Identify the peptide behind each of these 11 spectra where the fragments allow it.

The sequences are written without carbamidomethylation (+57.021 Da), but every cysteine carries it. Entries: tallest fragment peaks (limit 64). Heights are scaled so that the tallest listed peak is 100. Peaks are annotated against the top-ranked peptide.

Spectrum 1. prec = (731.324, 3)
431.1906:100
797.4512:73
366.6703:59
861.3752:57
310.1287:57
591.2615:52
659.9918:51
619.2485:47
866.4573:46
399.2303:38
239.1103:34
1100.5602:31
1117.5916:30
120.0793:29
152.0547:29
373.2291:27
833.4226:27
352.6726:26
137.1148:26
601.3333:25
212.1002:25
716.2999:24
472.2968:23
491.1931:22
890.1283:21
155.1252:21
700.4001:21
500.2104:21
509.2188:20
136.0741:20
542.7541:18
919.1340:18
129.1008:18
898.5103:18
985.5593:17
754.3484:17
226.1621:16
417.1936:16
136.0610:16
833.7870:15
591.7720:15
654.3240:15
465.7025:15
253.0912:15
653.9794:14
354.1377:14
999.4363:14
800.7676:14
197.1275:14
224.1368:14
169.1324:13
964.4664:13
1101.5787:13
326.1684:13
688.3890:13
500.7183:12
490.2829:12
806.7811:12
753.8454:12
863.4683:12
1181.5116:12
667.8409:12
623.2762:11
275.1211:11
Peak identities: y1 +K[Label:13C(6)15N(2)] = 155.1252; y2 +A = 226.1621; y3 +F = 373.2291; y4 +V = 472.2968; y5 +E = 601.3333; y6 +V = 700.4001; y7 +P = 797.4512; y7^2 = 399.2303; y8 +S[Phospho] = 964.4664; b2 +TH = 239.1103; b3 +D = 354.1377; b4 +H = 491.1931; b5 +Q = 619.2485; b5^2 = 310.1287; b6^2 +L = 366.6703; b7 +E = 861.3752; b7^2 = 431.1906; y1-H2O = 137.1148; y9-H3PO4^2 = 490.2829; b8-H3PO4^2 = 465.7025; b9-H3PO4^2 = 509.2188; a5 = 591.2615; int. PV-CO = 169.1324; int. PV = 197.1275; int. HD = 253.0912; int. PVE = 326.1684; imm F = 120.0793
Best hit: THDHQLES[Phospho]SLS[Phospho]PVEVFAK[Label:13C(6)15N(2)]
P(correct): 0.85
Next best: THDHQLESS[Phospho]LS[Phospho]PVEVFAK[Label:13C(6)15N(2)] (confidence 0.10)
The peaks do not settle the modification site.
Matched intensity: 55%
Taxon: Homo sapiens

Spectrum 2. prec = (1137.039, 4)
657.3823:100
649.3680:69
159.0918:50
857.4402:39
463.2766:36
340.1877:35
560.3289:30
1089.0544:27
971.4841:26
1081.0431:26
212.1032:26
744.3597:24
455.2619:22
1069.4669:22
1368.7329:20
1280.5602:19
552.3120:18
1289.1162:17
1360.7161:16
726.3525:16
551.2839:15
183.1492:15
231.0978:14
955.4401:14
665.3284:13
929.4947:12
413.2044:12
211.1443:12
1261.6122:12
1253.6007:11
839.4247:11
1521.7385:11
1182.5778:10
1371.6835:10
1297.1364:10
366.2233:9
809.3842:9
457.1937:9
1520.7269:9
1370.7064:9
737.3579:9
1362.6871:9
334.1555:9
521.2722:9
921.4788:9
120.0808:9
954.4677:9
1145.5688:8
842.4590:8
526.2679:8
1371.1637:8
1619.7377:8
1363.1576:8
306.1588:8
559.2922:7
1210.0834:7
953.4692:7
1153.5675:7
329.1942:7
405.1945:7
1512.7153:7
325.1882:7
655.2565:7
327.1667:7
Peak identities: none made
Best hit: not identified

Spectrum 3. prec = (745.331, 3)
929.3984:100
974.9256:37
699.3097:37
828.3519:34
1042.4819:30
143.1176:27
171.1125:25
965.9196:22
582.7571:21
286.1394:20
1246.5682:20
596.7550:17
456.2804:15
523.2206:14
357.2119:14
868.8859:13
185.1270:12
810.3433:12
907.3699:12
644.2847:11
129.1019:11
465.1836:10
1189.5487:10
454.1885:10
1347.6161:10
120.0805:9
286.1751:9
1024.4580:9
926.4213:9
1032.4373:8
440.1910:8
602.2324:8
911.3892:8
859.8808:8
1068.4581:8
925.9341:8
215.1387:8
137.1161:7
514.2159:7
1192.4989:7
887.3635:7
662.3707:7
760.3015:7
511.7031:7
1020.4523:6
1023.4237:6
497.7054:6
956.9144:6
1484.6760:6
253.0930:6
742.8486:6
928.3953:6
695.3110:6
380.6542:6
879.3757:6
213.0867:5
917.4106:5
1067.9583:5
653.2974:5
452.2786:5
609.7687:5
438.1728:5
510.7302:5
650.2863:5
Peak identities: y1 +R[Label:13C(6)15N(4)] = 185.1270; y2 +T = 286.1751; y3 +A = 357.2119; y4 +V = 456.2804; y5 +Y[Phospho] = 699.3097; y6 +E = 828.3519; y7 +T = 929.3984; y8 +L = 1042.4819; y9 +F = 1189.5487; y10 +G = 1246.5682; y11 +T = 1347.6161; y12 +H = 1484.6760; y12^2 = 742.8486; y14^2 +HD = 868.8859; y16^3 +PD = 650.2863; y17^2 +D = 1032.4373; y18^2 +A = 1067.9583; b2 +VA = 171.1125; b3 +D = 286.1394; b8 = 887.3635; b10^2 +TG = 523.2206; b11 +F = 1192.4989; b11^2 = 596.7550; b12^2 +L = 653.2974; y6-H2O = 810.3433; y7-H2O = 911.3892; y14-H2O^2 = 859.8808; b10-H2O^2 = 514.2159; b12-H2O^2 = 644.2847; a2 = 143.1176; int. DP = 213.0867; int. LT = 215.1387; int. DH = 253.0930; int. PDHDH = 602.2324; imm F = 120.0805; y18^2 isotope = 1068.4581
Best hit: VADPDHDHTGFLTEY[Phospho]VATR[Label:13C(6)15N(4)]
P(correct): 0.99
Matched intensity: 68%
Taxon: Homo sapiens

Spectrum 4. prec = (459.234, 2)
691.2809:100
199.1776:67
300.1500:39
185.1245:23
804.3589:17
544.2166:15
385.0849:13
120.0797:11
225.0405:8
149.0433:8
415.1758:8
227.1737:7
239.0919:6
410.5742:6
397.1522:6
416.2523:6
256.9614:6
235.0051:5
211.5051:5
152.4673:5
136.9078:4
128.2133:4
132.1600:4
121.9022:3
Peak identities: y1 +R[Label:13C(6)15N(4)] = 185.1245; y2 +D = 300.1500; y3 +D = 415.1758; y4 +E = 544.2166; y5 +F = 691.2809; y6 +I = 804.3589; b2 +II = 227.1737; a2 = 199.1776; imm F = 120.0797
Best hit: IIFEDDR[Label:13C(6)15N(4)]
P(correct): 0.99
Matched intensity: 76%
Taxon: Homo sapiens

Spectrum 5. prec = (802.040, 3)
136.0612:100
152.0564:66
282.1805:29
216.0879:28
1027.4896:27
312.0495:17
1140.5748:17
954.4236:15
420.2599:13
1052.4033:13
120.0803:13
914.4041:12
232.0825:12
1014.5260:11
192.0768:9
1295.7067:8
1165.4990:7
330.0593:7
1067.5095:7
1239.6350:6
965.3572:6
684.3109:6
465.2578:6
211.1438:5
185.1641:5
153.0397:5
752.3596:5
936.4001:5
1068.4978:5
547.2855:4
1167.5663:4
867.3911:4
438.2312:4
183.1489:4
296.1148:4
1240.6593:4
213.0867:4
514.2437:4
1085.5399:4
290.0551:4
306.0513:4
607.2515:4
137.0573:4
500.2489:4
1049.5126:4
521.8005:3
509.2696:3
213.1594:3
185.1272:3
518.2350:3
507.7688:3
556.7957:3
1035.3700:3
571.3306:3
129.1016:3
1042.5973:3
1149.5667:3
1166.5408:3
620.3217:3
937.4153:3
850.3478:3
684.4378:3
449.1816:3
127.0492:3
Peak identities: y1 +R[Label:13C(6)15N(4)] = 185.1272; y2 +P = 282.1805; y3 +S[Phospho] = 449.1816; y5 +AS = 607.2515; y7 +NE = 850.3478; y8 +D = 965.3572; y9 +S = 1052.4033; y10 +L = 1165.4990; b4 = 518.2350; b8 = 914.4041; b9 +I = 1027.4896; b9^2 = 514.2437; b10 +I = 1140.5748; b11 +V = 1239.6350; b11^2 = 620.3217; y3-H2O^2 = 216.0879; y4-H3PO4 = 438.2312; y5-H3PO4 = 509.2696; y7-H3PO4 = 752.3596; y8-H3PO4 = 867.3911; y9-H3PO4 = 954.4236; y9-NH3 = 1035.3700; y10-H3PO4 = 1067.5095; y11-H3PO4 = 1166.5408; b4-H3PO4 = 420.2599; b6-H2O = 684.3109; b9-H3PO4^2 = 465.2578; b10-H3PO4 = 1042.5973; b10-H3PO4^2 = 521.8005; b11-H3PO4^2 = 571.3306; int. IV-CO = 185.1641; int. PD = 213.0867; int. IV = 213.1594; y10-H3PO4 isotope = 1068.4978
Best hit: GR[Label:13C(6)15N(4)]LT[Phospho]PSPDIIVLSDNEASS[Phospho]PR[Label:13C(6)15N(4)]
P(correct): 0.85
Next best: GR[Label:13C(6)15N(4)]LTPS[Phospho]PDIIVLSDNEASS[Phospho]PR[Label:13C(6)15N(4)] (confidence 0.10)
The peaks do not settle the modification site.
Matched intensity: 45%
Taxon: Homo sapiens

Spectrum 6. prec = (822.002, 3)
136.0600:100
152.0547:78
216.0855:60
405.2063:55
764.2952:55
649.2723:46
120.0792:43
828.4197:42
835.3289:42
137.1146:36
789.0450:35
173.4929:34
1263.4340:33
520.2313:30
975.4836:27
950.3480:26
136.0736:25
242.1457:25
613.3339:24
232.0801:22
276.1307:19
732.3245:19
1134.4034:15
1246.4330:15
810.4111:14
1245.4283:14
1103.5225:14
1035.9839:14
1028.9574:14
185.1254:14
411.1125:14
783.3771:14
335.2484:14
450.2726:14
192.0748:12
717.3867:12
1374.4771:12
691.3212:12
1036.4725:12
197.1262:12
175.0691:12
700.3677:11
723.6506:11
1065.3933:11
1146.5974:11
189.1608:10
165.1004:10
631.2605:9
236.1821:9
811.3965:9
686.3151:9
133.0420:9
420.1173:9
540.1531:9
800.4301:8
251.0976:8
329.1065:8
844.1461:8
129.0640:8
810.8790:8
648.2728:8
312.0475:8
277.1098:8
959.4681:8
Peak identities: y1 +R[Label:13C(6)15N(4)] = 185.1254; y2 +G = 242.1457; y3 +Y = 405.2063; y4 +D = 520.2313; y5 +E = 649.2723; y6 +D = 764.2952; y7 +A = 835.3289; y8 +D = 950.3480; y9 +D = 1065.3933; b2 +K[Label:13C(6)15N(2)]V = 236.1821; b3 +V = 335.2484; b4 +D = 450.2726; b5 +Y = 613.3339; b6 +S = 700.3677; b7 +Q = 828.4197; b8 +F = 975.4836; y5-H2O = 631.2605; y10-H3PO4 = 1134.4034; y11-H3PO4 = 1263.4340; b7-H2O = 810.4111; b7-NH3 = 811.3965; a7 = 800.4301; int. YS = 251.0976; int. QF = 276.1307; imm F = 120.0792; imm Y = 136.0736
Best hit: K[Label:13C(6)15N(2)]VVDYSQFQES[Phospho]DDADEDYGR[Label:13C(6)15N(4)]
P(correct): 0.99
Matched intensity: 47%
Taxon: Homo sapiens

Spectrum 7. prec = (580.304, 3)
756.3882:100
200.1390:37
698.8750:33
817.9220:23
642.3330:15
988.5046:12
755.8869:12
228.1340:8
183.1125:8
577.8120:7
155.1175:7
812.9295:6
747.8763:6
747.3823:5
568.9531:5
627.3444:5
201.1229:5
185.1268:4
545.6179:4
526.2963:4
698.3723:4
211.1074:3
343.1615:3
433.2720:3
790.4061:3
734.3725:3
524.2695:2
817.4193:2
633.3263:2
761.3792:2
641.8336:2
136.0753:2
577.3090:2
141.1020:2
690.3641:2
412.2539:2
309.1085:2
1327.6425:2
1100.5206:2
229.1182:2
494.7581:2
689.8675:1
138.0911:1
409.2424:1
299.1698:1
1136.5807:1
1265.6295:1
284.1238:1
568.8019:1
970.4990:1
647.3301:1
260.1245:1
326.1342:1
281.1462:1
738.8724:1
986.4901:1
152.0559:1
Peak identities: y1 +R[Label:13C(6)15N(4)] = 185.1268; y2 +N = 299.1698; y3 +L = 412.2539; y4 +N = 526.2963; y5 +T = 627.3444; y6 +Y = 790.4061; y8 +PT = 988.5046; y8^2 = 494.7581; y9^2 +R[Label:13C(6)15N(4)] = 577.8120; y10^2 +E = 642.3330; y11^2 +I = 698.8750; y12^2 +D = 756.3882; y13^2 +L = 812.9295; b2 +NL = 228.1340; b3 +D = 343.1615; b11 = 1327.6425; y8-H2O = 970.4990; y9-H2O^2 = 568.8019; y10-H2O^2 = 633.3263; y11-H2O^2 = 689.8675; y11-NH3^2 = 690.3641; y12-H2O^2 = 747.3823; y12-NH3^2 = 747.8763; b2-NH3 = 211.1074; b3-NH3 = 326.1342; b6-NH3 = 734.3725; a2 = 200.1390; int. LD-CO = 201.1229; int. LD = 229.1182; int. IER[Label:13C(6)15N(4)] = 409.2424; int. DIER[Label:13C(6)15N(4)] = 524.2695; imm Y = 136.0753
Best hit: NLDIER[Label:13C(6)15N(4)]PTYTNLNR[Label:13C(6)15N(4)]
P(correct): 0.99
Matched intensity: 76%

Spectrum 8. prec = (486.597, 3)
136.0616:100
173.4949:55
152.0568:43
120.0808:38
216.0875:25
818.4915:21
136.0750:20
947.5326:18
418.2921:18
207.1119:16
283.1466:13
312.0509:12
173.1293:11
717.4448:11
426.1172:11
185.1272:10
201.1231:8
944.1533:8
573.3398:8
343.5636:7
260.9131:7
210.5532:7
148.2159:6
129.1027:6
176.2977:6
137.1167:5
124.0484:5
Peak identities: none made
Best hit: unknown

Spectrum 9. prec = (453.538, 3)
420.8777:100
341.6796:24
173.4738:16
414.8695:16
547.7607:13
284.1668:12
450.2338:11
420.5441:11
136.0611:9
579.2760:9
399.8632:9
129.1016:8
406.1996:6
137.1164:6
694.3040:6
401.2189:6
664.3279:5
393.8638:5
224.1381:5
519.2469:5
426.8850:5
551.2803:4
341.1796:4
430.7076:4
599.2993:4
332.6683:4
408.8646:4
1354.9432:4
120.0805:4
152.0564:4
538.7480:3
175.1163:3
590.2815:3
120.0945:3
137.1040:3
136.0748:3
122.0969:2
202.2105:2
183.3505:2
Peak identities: b2 +R[Label:13C(6)15N(4)]G = 224.1381; b4 +PE = 450.2338; b5 +E = 579.2760; b6 +D = 694.3040; b7^2 +R[Label:13C(6)15N(4)] = 430.7076; y3-H3PO4 = 401.2189; y4-H3PO4^2 = 284.1668; y5-H3PO4^2 = 341.6796; y6-H3PO4^2 = 406.1996; y8-H3PO4^2 = 519.2469; y9-H3PO4^2 = 547.7607; a5 = 551.2803; precursor-H3PO4^3 = 420.8777; imm F = 120.0805
Best hit: R[Label:13C(6)15N(4)]GPEEDR[Label:13C(6)15N(4)]FS[Phospho]R[Label:13C(6)15N(4)]
P(correct): 0.99
Matched intensity: 60%
Taxon: Homo sapiens

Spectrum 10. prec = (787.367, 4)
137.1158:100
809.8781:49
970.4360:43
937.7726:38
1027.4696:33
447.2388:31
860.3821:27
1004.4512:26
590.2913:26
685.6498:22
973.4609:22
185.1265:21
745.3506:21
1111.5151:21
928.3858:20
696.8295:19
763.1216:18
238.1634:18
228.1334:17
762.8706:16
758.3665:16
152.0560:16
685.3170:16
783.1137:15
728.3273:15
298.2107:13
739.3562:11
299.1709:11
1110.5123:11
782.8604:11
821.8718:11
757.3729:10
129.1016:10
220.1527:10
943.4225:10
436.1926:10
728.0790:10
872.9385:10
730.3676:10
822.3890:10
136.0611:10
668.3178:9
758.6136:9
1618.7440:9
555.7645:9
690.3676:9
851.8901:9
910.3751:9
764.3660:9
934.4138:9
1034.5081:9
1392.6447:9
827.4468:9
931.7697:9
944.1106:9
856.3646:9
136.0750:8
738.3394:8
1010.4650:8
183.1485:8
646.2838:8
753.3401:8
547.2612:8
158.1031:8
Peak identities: none made
Best hit: none found

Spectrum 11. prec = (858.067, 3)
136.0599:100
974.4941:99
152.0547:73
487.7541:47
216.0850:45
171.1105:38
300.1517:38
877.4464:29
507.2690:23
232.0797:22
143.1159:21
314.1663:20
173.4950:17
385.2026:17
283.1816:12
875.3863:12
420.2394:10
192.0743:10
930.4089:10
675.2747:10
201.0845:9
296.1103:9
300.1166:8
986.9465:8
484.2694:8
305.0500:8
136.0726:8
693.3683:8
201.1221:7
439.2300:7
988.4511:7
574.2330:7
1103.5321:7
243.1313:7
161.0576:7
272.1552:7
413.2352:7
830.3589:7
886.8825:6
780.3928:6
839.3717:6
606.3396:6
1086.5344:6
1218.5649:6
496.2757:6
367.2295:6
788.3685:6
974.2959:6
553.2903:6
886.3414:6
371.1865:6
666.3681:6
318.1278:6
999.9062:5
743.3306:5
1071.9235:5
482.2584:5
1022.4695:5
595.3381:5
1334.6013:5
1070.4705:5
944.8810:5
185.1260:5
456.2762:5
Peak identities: y3 +GAK[Label:13C(6)15N(2)] = 283.1816; y4 +H = 420.2394; y5 +S = 507.2690; y6 +V = 606.3396; y7 +S = 693.3683; y8 +S = 780.3928; y9 +P = 877.4464; y9^2 = 439.2300; y10 +P = 974.4941; y10^2 = 487.7541; y11 +E = 1103.5321; y12 +D = 1218.5649; y18^2 = 944.8810; b2 +VA = 171.1105; b3 +E = 300.1517; b4 +L = 413.2352; b5 +A = 484.2694; y11-NH3 = 1086.5344; y17-H3PO4^2 = 839.3717; b7-H2O = 666.3681; a2 = 143.1159; a3 = 272.1552; a5 = 456.2762; int. LA = 185.1260; int. AE = 201.0845; int. LS = 201.1221; int. EL = 243.1313; int. AEL = 314.1663; int. PSSV = 371.1865; int. AELA = 385.2026
Best hit: VAELALSLS[Phospho]STSDDEPPSSVSHGAK[Label:13C(6)15N(2)]
P(correct): 0.30
Next best: VAELALSLSSTS[Phospho]DDEPPSSVSHGAK[Label:13C(6)15N(2)] (confidence 0.25); VAELALSLSS[Phospho]TSDDEPPSSVSHGAK[Label:13C(6)15N(2)] (confidence 0.25); VAELALSLSST[Phospho]SDDEPPSSVSHGAK[Label:13C(6)15N(2)] (confidence 0.10)
The peaks do not settle the modification site.
Taxon: Homo sapiens

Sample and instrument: The sample was sourced from Homo sapiens. The experiment used Orbitrap Fusion as its mass spectrometer.